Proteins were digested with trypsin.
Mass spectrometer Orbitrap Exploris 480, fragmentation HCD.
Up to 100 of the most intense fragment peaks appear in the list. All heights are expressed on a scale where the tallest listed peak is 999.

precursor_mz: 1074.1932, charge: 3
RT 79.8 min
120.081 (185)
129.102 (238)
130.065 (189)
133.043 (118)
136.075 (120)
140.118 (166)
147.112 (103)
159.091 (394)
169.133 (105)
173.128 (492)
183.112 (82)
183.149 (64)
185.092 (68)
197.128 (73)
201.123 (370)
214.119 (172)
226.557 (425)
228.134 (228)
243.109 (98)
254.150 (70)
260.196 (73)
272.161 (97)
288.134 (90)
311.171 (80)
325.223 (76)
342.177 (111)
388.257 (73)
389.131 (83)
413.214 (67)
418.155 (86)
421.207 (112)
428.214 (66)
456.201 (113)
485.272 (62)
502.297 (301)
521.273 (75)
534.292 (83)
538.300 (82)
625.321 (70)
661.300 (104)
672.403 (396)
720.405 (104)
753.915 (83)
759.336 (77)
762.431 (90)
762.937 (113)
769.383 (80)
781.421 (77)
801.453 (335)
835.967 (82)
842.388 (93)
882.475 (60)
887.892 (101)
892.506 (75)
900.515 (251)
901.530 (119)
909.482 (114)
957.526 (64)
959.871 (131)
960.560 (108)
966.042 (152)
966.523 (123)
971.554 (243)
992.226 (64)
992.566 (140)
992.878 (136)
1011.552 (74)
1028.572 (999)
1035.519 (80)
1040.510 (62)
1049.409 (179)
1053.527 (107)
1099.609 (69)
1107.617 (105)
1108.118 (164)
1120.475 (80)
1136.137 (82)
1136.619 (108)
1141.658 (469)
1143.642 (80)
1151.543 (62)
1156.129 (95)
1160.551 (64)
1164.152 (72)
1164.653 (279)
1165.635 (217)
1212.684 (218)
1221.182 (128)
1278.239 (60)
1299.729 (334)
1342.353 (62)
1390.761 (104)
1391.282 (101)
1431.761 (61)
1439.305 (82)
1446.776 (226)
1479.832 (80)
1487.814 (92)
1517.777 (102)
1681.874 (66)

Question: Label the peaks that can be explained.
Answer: 147.11: y1, 260.20: y2, 388.26: y3, 502.30: y4, 672.40: y6, 801.45: y7, 900.52: y8, 971.55: y9, 1028.57: y10, 1141.66: y11, 1212.68: y12, 1299.73: y13, 1446.78: y14, 228.13: b3, 342.18: b4, 538.30: b6, 781.42: b8, 909.48: b9, 1053.53: b11, 759.34: b15++, 887.89: b17++, 129.10: y1-H2O, 485.27: y4-NH3, 1011.55: y10-NH3, 521.27: b6-NH3, 1035.52: b11-H2O, 169.13: int(PV-CO), 197.13: int(PV), 214.12: int(VN), 243.11: int(NQ), 254.15: int(SAI-H2O), 272.16: int(SAI), 311.17: int(VNP), 325.22: int(PVK), 413.21: int(GINQ), 418.16: int(C(+57.02)WA), 120.08: immonium F, 133.04: immonium C(cam), 159.09: immonium W

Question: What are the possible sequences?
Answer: GAVNPVKDQGSC(+57.02)GSC(+57.02)WAFSAIGAVEGINQIK
Certainty: 0.99

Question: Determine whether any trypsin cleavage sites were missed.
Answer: 1 missed: after K7.

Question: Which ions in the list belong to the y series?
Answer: y1, y2, y3, y4, y6, y7, y8, y9, y10, y11, y12, y13 and y14.

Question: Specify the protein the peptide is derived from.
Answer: Probable cysteine protease RD21C (RD21C, Q9LT78), residues 139 to 169; number of other genes with the same peptide: 2.